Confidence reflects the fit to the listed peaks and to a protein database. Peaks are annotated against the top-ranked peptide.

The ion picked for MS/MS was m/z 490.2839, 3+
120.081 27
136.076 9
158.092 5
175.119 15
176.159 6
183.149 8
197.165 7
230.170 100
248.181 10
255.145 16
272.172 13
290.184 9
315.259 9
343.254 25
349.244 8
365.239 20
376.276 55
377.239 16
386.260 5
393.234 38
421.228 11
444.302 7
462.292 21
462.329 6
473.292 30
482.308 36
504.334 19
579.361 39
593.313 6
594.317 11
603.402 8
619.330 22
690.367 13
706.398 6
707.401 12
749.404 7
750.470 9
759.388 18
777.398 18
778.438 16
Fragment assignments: {"y1": 175.119, "y2": 272.172, "y4": 482.308, "y5": 579.361, "y5^2": 290.184, "b1": 393.234, "b3": 619.330, "b4": 690.367, "b5": 777.398, "y1-NH3": 158.092, "y2-NH3": 255.145, "b5-H2O": 759.388, "a1": 365.239, "a2": 462.292, "a5": 749.404, "Imm-Y": 136.076, "tag ion": 230.170}
Peptide call: [+229.1629]-YPEASLPPLPR (prob. 99%)
Molecular formula: C66[13C]4H110N15[15N]O18
Share of listed intensity explained: 55%
Cleavages seen: 8 of 10
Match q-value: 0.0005
Residues the ladder does not order: P2-E3, P8-L9

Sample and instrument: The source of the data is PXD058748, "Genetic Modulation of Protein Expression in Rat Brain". The sample was obtained from Rattus norvegicus. Sample conditions: material: whole brain. Cleaved with trypsin. MS2 spectra: HCD, acquired on Orbitrap Fusion.